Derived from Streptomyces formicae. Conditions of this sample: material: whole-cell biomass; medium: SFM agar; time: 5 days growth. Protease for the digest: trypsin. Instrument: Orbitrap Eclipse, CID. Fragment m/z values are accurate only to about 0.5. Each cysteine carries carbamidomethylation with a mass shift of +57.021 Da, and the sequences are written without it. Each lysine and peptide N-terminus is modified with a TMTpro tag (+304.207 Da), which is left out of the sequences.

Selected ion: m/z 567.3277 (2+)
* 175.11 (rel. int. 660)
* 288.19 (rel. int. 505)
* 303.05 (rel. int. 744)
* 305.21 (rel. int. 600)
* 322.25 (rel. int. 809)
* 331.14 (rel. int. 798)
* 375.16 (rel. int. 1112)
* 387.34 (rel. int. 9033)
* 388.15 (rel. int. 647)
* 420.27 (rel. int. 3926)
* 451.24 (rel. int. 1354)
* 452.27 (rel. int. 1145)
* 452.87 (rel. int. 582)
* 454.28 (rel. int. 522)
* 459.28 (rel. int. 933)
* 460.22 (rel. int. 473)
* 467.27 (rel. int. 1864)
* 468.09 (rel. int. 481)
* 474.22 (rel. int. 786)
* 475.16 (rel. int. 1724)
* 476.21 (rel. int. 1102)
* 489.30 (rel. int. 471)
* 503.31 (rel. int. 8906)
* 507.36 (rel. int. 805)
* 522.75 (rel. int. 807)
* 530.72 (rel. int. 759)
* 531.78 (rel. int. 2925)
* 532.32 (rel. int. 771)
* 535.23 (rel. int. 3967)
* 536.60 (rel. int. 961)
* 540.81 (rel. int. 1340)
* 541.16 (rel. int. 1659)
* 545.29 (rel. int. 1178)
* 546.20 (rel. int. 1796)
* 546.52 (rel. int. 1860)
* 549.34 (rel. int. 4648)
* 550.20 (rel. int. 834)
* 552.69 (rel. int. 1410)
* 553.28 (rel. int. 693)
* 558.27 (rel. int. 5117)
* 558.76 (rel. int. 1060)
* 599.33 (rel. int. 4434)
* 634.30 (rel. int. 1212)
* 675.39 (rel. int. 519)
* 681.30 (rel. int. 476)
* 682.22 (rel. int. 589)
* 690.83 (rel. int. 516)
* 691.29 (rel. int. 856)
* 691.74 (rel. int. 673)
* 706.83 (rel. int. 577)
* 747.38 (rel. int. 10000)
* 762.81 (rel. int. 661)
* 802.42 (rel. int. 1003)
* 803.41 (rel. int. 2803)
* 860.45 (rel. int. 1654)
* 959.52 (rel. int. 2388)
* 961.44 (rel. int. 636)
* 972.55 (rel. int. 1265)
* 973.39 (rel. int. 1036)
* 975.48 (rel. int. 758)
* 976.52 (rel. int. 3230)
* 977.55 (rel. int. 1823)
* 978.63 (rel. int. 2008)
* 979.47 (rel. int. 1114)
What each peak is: 175.11 (y1 +R); 387.34 (y3 +LV); 599.33 (y5 +PD); 535.23 (b2 +TE); 747.38 (b4 +PD); 860.45 (b5 +L); 959.52 (b6 +V); 507.36 (a2); 558.27 (prec-H2O^2); 388.15 (y3 isotope)
Best hit: TEPDLVR
Assignment confidence: probable, 85%
Other possibilities: -
Calculated monoisotopic mass: 1132.6413 Da
Mass error: -0.4 ppm
Backbone bonds with an ion: 4 of 6
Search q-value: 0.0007
Precursor neutral mass: 1132.641 Da
Stretches of unproven order: T1-E2, P3-D4